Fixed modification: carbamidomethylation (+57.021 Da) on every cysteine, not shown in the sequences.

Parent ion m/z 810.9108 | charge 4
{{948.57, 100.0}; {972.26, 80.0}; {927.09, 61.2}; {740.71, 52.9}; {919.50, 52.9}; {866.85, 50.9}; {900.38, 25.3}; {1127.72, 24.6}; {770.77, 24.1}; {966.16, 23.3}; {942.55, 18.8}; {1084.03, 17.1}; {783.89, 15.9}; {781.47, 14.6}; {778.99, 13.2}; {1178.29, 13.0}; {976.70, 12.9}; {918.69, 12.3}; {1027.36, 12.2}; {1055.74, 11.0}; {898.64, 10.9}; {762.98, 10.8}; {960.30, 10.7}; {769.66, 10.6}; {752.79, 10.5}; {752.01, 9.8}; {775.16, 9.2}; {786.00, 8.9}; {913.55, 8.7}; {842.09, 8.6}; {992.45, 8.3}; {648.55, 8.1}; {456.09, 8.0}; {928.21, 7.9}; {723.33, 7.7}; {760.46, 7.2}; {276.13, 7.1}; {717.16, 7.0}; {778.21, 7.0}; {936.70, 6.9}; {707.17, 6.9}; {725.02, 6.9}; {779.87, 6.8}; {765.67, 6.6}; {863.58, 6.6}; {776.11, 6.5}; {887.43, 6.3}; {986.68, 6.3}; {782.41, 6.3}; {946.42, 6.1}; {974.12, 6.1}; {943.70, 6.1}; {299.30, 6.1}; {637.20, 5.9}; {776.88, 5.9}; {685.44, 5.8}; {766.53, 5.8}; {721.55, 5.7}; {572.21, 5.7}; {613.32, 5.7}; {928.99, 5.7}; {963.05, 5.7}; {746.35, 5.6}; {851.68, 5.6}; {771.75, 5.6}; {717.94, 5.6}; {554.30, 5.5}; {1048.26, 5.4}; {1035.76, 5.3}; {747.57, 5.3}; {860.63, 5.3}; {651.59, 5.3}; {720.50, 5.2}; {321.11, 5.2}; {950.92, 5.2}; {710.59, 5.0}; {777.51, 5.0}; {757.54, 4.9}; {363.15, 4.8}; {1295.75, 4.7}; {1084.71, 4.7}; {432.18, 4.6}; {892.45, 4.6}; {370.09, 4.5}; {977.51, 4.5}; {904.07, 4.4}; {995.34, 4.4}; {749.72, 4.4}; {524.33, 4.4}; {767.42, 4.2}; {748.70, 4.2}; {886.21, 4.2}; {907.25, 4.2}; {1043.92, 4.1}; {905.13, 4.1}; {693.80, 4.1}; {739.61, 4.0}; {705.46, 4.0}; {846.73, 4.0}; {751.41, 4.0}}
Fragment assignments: 572.21 is y5; 685.44 is y6; 942.55 is y8; 1295.75 is y12; 648.55 is y12++; 898.64 is y16++; 927.09 is y17++; 976.70 is y18++; 1027.36 is y19++; 1055.74 is y20++; 1084.03 is y21++; 1127.72 is y22++; 1178.29 is y23++; 786.00 is y23+++; 866.85 is y26+++; 919.50 is y28+++; 948.57 is y29+++; 972.26 is y30+++; 554.30 is y5-H2O; 778.99 is b19-H2O++; 943.70 is y8 isotope
Best hit: VGGLASGTGS[Formyl]ATSGGTVGEQSRPGAQEQLATKPR (very weak) or VGGLASGT[Formyl]GSATSGGTVGEQSRPGAQEQLATKPR (very weak) or VGGLAS[Formyl]GTGSATSGGTVGEQSRPGAQEQLATKPR (very weak)
Observed mass: 3239.614 Da

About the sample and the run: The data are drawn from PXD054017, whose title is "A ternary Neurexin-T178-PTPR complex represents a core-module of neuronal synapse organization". The study's record names Mus musculus and Rattus norvegicus. The sample: material: brain membrane fraction; treatment: affinity purification with anti-NXPH3; method: Orbitrap Elite, CID top10. Digest: trypsin. Precursors were fragmented using CID. Fragment masses are of low resolution, good to about 0.5 m/z.